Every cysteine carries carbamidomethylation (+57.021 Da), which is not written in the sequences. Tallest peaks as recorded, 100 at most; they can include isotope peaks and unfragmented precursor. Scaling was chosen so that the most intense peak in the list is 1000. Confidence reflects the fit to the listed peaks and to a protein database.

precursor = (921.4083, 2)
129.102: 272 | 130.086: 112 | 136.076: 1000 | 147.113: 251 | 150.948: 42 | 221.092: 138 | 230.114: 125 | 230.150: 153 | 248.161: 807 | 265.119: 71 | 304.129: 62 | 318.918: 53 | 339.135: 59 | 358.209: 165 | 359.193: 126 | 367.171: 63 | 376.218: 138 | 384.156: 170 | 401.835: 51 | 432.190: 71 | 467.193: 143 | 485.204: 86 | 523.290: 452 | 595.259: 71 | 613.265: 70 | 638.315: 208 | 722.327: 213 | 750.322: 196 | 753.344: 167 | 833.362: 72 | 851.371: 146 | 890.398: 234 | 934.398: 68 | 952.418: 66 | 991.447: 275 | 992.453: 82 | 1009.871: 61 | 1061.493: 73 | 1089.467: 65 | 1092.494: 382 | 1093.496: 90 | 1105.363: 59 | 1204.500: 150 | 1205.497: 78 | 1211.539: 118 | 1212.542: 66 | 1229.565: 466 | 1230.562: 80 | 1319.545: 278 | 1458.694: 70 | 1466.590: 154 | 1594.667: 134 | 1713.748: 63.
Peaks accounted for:
- 129.102: y1-H2O
- 130.086: y1-NH3
- 136.076: Imm-Y
- 147.113: y1
- 221.092: b2
- 230.114: int TQ
- 230.150: y2-H2O
- 248.161: y2
- 265.119: int YT
- 358.209: y3-H2O
- 359.193: y3-NH3
- 367.171: int TQH
- 376.218: y3
- 384.156: b3
- 467.193: b4-H2O
- 485.204: b4
- 523.290: y4
- 595.259: b5-H2O
- 613.265: b5
- 638.315: y5
- 722.327: a6
- 750.322: b6
- 753.344: y6
- 833.362: b7-H2O
- 851.371: b7
- 890.398: y7
- 934.398: b8-H2O
- 952.418: b8
- 991.447: y8
- 992.453: y8 iso1
- 1089.467: b9
- 1092.494: y9
- 1093.496: y9 iso1
- 1204.500: b10
- 1205.497: b10 iso1
- 1211.539: y10-H2O
- 1212.542: y10-H2O iso1
- 1229.565: y10
- 1230.562: y10 iso1
- 1319.545: b11
- 1466.590: b12
- 1594.667: b13
Likeliest peptide: YGYTQHTTHDDFQTK 98%
PTMs: none
Molecular formula: C81H112N22O28
Monoisotopic mass: 1840.8016 Da
Precursor mass error: +0.2 ppm
Cleavages seen: 13 of 14
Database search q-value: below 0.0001
Protein's organism: Leishmania tarentolae

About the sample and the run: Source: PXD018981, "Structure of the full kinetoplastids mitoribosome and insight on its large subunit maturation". The study covers Leishmania tarentolae and Trypanosoma cruzi cruzi. Protein digestion was performed with trypsin. Run on Q Exactive, fragmented with HCD.